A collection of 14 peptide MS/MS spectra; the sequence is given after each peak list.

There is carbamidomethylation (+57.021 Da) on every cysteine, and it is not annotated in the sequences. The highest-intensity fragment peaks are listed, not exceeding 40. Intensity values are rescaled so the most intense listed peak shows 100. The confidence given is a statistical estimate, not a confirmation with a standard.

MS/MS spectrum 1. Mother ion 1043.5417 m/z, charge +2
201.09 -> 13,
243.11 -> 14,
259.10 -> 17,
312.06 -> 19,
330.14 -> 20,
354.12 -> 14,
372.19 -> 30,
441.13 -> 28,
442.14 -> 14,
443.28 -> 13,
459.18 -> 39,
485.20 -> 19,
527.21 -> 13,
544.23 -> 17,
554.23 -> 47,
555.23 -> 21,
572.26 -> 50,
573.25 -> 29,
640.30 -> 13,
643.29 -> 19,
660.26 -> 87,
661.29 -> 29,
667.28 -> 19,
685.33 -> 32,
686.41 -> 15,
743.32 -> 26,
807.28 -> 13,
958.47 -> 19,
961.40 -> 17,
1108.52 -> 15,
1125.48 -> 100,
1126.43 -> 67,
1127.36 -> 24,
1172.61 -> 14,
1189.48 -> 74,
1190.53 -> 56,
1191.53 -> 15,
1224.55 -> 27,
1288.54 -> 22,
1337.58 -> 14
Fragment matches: b2 at 201.09, b3-H2O at 312.06, b3 at 330.14, b4-H2O at 441.13, b4 at 459.18, a5 at 544.23, b5-H2O at 554.23, b5-H2O isotope at 555.23, b5 at 572.26, y6-NH3 at 643.29, y6 at 660.26, y6 isotope at 661.29, b6-H2O at 667.28, b6 at 685.33, b6 isotope at 686.41, y7 at 807.28, y11 at 1189.48, y11 isotope at 1190.53, y12 at 1288.54
Sequence: SLEELIIVPGVEM[+15.9949]PQNSSK 0.99
Modified residues: oxidation on M13 | Elemental formula: C90H152N22O32S | Bonds covered: 9 of 18 | Taxon: Trichodesmium erythraeum | Precursor neutral mass: 2085.069 Da

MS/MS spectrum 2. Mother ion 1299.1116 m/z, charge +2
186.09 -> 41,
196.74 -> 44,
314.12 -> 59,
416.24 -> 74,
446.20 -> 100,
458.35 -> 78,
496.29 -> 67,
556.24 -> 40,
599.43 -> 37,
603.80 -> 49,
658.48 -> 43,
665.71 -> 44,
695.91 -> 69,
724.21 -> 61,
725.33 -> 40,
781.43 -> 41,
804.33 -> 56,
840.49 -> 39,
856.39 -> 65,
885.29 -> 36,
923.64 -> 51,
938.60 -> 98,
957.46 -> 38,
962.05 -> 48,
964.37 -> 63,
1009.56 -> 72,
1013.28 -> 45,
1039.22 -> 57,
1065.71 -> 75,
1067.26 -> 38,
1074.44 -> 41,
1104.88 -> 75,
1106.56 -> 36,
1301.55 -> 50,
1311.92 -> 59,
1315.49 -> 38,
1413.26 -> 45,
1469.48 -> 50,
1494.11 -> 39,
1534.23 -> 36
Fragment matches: b2 at 186.09, y4 at 458.35, y6 at 658.48, b6 at 695.91, b9 at 1067.26, b11 at 1301.55
Sequence: GQFSM[+15.9949]EFSHYAPCPANVAEVVIK 0.90
Modified residues: oxidation on M5 | Elemental formula: C116H173N29O35S2 | Bonds covered: 6 of 22 | Taxon: Trichodesmium erythraeum | Precursor neutral mass: 2596.209 Da

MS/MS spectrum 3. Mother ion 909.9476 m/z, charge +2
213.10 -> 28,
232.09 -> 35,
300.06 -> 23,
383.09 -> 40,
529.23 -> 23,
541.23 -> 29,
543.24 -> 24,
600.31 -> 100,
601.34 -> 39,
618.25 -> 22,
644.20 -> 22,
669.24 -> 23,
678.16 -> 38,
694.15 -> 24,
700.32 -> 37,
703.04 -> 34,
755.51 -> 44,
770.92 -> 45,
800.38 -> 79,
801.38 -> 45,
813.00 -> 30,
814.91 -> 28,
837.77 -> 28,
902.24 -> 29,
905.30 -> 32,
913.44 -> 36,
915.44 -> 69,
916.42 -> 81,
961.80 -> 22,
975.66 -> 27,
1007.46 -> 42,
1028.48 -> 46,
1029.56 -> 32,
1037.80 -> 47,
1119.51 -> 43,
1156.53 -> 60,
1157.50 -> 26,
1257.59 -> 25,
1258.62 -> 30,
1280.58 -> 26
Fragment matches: y2 at 232.09, y5 at 543.24, y6 at 600.31, y6 isotope at 601.34, y8 at 800.38, y8 isotope at 801.38, y9 at 915.44, y10 at 1028.48, y10 isotope at 1029.56, y11 at 1156.53, y11 isotope at 1157.50, y12 at 1257.59
Sequence: FDPDSTQIDTVGPTLGR 0.99
Modified residues: none | Elemental formula: C78H123N21O29 | Bonds covered: 8 of 16 | Taxon: Trichodesmium erythraeum | Precursor neutral mass: 1817.881 Da

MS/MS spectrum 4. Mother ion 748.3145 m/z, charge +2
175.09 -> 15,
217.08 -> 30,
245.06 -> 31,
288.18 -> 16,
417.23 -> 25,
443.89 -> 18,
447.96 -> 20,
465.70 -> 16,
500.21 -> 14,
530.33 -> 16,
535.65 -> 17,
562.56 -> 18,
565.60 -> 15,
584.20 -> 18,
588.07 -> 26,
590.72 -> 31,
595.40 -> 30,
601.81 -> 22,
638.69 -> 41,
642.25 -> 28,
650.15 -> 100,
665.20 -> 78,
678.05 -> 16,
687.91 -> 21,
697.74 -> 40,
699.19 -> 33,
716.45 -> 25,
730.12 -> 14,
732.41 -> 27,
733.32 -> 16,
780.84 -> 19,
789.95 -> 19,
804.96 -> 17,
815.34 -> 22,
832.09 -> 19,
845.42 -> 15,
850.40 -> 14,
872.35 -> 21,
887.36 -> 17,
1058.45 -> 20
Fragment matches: y1 at 175.09, a2 at 217.08, b2 at 245.06, y2 at 288.18, y3 at 417.23, y4 at 530.33, y6 at 732.41, y6 isotope at 733.32
Sequence: DEEGEGM[+15.9949]SDIELR 0.90
Modified residues: oxidation on M7 | Elemental formula: C58H94N16O28S | Bonds covered: 6 of 12 | Taxon: Trichodesmium erythraeum | Precursor neutral mass: 1494.614 Da

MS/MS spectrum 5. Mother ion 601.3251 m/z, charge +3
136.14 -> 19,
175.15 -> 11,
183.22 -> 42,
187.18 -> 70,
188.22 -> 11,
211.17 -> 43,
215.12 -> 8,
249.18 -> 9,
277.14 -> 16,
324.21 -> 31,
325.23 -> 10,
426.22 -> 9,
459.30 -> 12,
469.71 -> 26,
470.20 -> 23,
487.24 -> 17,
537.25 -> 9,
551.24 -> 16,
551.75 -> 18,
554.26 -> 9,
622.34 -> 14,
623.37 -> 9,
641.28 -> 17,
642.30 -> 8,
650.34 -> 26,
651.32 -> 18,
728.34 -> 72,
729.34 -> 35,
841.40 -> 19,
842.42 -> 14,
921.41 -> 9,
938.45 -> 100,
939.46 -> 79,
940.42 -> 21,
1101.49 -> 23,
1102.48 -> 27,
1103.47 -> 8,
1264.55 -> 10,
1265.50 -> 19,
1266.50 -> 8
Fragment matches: imm. Y at 136.14, y1 at 175.15, a2 at 187.18, b2 at 215.12, y3 at 426.22, y8 2+ at 469.71, y4-NH3 at 537.25, y9 2+ at 551.75, y4 at 554.26, y5 at 641.28, y5 isotope at 642.30, y6 at 728.34, y6 isotope at 729.34, y7 at 841.40, y8-NH3 at 921.41, y8 at 938.45, y9 at 1101.49, y10 at 1264.55
Sequence: TIPLLYYPLSSQNHR 0.99
Modified residues: none | Elemental formula: C83H128N22O23 | Bonds covered: 10 of 14 | Taxon: Trichodesmium erythraeum | Precursor neutral mass: 1800.953 Da

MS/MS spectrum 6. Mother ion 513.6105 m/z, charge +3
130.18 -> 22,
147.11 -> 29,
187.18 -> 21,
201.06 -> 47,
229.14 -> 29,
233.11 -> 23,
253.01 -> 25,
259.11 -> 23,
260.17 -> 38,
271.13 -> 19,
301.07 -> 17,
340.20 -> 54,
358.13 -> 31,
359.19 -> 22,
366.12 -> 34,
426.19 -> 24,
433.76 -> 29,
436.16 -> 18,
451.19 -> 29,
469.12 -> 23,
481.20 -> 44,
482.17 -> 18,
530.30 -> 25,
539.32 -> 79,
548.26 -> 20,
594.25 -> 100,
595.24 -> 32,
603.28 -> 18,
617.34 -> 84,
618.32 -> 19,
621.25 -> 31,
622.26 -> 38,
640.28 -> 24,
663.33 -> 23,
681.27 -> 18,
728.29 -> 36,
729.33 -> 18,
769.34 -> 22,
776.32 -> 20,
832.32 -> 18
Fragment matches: y1 at 147.11, a2 at 201.06, b2 at 229.14, y2 at 260.17, y5 at 530.30, b5 at 594.25, b5 isotope at 595.24, y6 at 617.34, y6 isotope at 618.32, b12 2+ at 640.28, y8 at 832.32
Sequence: LDLHDISQSGNVIK 0.99
Modified residues: none | Elemental formula: C66H111N19O23 | Bonds covered: 7 of 13 | Taxon: Trichodesmium erythraeum | Precursor neutral mass: 1537.810 Da

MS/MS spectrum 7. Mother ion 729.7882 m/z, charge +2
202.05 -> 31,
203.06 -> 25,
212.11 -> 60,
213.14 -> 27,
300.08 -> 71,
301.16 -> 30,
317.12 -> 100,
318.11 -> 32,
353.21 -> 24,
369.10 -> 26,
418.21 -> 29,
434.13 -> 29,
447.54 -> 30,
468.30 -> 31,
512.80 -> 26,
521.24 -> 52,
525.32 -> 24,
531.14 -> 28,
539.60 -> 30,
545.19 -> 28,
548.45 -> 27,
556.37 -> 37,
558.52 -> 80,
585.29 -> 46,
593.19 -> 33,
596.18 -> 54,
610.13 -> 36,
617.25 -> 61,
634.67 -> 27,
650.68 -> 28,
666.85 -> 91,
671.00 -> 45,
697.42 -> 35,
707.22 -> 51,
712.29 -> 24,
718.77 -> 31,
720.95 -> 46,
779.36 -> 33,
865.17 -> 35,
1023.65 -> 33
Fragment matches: y3 at 317.12, y4 at 418.21, b5-H2O at 531.14, p-H2O 2+ at 720.95
Sequence: SM[+15.9949]ANEFEDTTPNS 0.90
Modified residues: oxidation on M2 | Elemental formula: C58H87N15O27S | Bonds covered: 2 of 12 | Taxon: Trichodesmium erythraeum | Precursor neutral mass: 1457.562 Da

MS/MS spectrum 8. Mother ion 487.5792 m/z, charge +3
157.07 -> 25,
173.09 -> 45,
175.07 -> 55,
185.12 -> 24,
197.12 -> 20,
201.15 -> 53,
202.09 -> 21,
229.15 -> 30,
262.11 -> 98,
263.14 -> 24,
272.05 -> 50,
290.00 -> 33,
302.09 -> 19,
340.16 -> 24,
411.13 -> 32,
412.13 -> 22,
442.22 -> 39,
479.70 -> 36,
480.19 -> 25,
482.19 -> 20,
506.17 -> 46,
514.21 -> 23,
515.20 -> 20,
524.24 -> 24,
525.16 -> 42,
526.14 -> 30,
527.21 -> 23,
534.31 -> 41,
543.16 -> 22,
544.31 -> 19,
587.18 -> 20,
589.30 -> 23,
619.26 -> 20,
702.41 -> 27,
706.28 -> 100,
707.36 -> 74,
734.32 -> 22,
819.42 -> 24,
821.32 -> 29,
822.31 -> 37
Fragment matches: y1-H2O at 157.07, y1 at 175.07, y2 at 262.11, b3-NH3 at 340.16, y4 at 506.17, b5-H2O at 525.16, b5 at 543.16, y5 at 619.26, y6 at 706.28, y7 at 819.42
Sequence: QLDADVISIEDSR 0.99
Modified residues: none | Elemental formula: C60H101N17O25 | Bonds covered: 7 of 12 | Taxon: Trichodesmium erythraeum | Precursor neutral mass: 1459.716 Da

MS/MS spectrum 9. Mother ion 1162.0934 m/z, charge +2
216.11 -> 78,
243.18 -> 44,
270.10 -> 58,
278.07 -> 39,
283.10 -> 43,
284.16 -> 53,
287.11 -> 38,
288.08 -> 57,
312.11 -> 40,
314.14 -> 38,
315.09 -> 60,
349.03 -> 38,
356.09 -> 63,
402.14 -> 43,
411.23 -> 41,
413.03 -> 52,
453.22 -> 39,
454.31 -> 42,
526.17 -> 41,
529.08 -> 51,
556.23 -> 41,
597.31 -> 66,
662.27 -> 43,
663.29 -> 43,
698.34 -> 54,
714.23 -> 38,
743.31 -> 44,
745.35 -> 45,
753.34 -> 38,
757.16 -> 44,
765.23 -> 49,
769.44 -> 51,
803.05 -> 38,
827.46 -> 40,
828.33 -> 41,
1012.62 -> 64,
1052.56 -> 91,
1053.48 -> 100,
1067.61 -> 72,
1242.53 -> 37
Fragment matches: b3 at 284.16, y4 at 526.17, y5 at 597.31, y6 at 698.34, y7 at 769.44
Sequence: IGIFYGSTSGVTEEIATALHEK 0.90
Modified residues: none | Elemental formula: C104H163N25O35 | Bonds covered: 5 of 21 | Taxon: Trichodesmium erythraeum | Precursor neutral mass: 2322.172 Da

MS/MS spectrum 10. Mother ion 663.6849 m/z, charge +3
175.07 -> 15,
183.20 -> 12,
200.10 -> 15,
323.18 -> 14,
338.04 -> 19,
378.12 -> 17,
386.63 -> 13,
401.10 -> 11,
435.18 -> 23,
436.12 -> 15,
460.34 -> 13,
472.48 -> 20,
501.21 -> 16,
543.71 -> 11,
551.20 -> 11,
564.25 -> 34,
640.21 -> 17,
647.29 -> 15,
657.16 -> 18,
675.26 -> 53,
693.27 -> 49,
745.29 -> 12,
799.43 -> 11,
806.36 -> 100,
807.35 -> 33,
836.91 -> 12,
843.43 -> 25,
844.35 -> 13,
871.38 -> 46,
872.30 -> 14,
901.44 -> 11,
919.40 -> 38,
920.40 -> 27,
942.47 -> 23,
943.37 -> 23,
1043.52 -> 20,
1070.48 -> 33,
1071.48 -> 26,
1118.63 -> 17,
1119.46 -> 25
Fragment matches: y1 at 175.07, b7 2+ at 386.63, y3 at 435.18, y7 2+ at 460.34, y4 at 564.25, a6 at 647.29, b6 at 675.26, y5 at 693.27, y6 at 806.36, y6 isotope at 807.35, b8 at 871.38, b8 isotope at 872.30, y7-H2O at 901.44, y7 at 919.40, y7 isotope at 920.40, b9 or y16-H2O 2+ at 942.47, b10 at 1070.48, b10 isotope at 1071.48, y9 at 1118.63
Sequence: SRTENSPVAQILEEFLR 0.99
Modified residues: none | Elemental formula: C86H141N25O29 | Bonds covered: 9 of 16 | Taxon: Trichodesmium erythraeum | Precursor neutral mass: 1988.033 Da

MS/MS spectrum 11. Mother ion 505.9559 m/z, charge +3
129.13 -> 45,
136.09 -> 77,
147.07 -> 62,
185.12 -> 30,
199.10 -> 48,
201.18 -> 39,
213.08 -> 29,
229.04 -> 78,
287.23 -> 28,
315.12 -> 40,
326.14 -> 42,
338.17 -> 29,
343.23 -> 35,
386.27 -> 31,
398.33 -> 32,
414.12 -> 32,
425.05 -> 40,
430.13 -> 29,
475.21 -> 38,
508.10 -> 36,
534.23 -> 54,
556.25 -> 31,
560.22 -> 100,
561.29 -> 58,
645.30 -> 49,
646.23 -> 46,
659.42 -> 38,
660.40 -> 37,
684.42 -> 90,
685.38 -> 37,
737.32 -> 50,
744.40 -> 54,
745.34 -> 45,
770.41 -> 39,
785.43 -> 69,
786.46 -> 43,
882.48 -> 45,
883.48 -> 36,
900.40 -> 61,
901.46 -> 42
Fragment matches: y1 at 147.07, a2 at 287.23, b2 at 315.12, b5-H2O at 556.25, y6 at 560.22, b6 at 645.30, y7 at 659.42, b7 at 744.40
Sequence: KWGSDAVIVGSAVVK 0.99
Modified residues: none | Elemental formula: C69H114N18O20 | Bonds covered: 6 of 14 | Taxon: Trichodesmium erythraeum | Precursor neutral mass: 1514.846 Da

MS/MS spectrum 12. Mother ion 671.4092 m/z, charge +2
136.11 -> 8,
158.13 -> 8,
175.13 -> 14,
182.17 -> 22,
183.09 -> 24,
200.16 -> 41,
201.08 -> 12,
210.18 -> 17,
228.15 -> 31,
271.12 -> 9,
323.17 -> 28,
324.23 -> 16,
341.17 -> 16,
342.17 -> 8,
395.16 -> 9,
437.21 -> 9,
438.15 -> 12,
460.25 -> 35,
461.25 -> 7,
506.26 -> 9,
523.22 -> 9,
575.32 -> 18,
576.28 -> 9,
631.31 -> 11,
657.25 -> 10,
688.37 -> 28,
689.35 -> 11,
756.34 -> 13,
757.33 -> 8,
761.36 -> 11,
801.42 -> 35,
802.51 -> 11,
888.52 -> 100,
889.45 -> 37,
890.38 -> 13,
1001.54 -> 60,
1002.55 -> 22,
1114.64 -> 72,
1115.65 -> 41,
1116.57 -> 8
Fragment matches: y1-NH3 at 158.13, y1 at 175.13, a2 at 200.16, b2-H2O at 210.18, b2 at 228.15, y2-NH3 at 271.12, b3-H2O at 323.17, b3 at 341.17, b4-NH3 at 437.21, y4 at 460.25, y4 isotope at 461.25, b5-H2O at 523.22, y5 at 575.32, y5 isotope at 576.28, y6 at 688.37, y6 isotope at 689.35, y7 at 801.42, y7 isotope at 802.51, y8 at 888.52, y8 isotope at 889.45, y9 at 1001.54, y9 isotope at 1002.55, y10 at 1114.64, y10 isotope at 1115.65
Sequence: QVLLSLIDTAIR 0.99
Modified residues: none | Elemental formula: C60H108N16O18 | Bonds covered: 8 of 11 | Taxon: Trichodesmium erythraeum | Precursor neutral mass: 1340.804 Da

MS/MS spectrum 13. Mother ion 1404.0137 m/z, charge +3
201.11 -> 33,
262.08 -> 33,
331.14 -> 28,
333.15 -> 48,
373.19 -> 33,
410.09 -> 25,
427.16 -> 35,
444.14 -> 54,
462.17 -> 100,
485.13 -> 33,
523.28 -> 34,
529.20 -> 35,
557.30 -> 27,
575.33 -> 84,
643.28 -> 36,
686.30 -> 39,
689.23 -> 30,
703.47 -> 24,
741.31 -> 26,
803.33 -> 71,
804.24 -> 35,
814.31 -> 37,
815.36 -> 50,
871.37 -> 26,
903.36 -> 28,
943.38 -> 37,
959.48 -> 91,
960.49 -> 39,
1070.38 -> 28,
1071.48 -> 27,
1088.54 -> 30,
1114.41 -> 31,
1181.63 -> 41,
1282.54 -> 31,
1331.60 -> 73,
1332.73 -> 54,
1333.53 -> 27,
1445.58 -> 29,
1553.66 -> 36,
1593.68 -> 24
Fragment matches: b2 at 201.11, b3-NH3 at 331.14, y3 at 333.15, y4 or b4 at 462.17, b5-H2O or y5-H2O at 557.30, y5 or b5 at 575.33, b6-NH3 at 686.30, y6 at 689.23, b6 at 703.47, y7 at 803.33, y7 isotope at 804.24, b7-NH3 at 815.36, y9 at 959.48, y19 2+ at 1088.54, y12 at 1331.60, y12 isotope at 1332.73, y13 or b13 at 1445.58
Sequence: SLFNLQEQGITDVDGDNTSLQITQFNPFQGVNNIEGEK 0.90
Modified residues: none | Elemental formula: C182H281N49O66 | Bonds covered: 8 of 37 | Taxon: Trichodesmium erythraeum | Precursor neutral mass: 4209.019 Da

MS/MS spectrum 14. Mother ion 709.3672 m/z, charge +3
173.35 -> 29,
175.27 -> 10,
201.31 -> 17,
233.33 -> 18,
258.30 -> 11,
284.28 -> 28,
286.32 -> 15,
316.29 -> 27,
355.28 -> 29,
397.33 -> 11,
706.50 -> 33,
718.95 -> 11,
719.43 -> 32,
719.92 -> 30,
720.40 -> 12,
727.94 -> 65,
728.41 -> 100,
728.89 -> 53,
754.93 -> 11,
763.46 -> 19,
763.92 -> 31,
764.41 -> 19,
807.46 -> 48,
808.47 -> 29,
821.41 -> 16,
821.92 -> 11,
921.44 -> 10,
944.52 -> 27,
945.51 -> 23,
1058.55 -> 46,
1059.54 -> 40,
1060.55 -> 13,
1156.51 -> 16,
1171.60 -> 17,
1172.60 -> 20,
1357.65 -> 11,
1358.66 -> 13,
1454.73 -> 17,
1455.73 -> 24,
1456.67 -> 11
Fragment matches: y1 at 175.27, y6 at 706.50, y13-H2O 2+ at 718.95, y13 2+ at 727.94, y14 2+ at 763.46, y7 at 807.46, y7 isotope at 808.47, y15 2+ at 821.41, y17 2+ at 921.44, y8 at 944.52, y9 at 1058.55, y10 at 1171.60, y12 at 1357.65, y13 at 1454.73
Sequence: DGISLDAPGEINHTGTLIFR 0.99
Modified residues: none | Elemental formula: C93H148N26O31 | Bonds covered: 11 of 19 | Taxon: Trichodesmium erythraeum | Precursor neutral mass: 2125.080 Da

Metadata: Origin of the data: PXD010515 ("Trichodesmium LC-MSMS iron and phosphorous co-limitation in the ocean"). organism=Trichodesmium erythraeum IMS101. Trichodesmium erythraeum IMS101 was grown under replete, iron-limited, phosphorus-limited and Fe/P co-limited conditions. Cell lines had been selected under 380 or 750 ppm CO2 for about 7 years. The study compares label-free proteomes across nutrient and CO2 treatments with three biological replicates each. Sample conditions: strain: IMS101. Protein digestion was performed with trypsin. For these measurements the instrument was Orbitrap Fusion. Fragment m/z values are accurate only to about 0.5.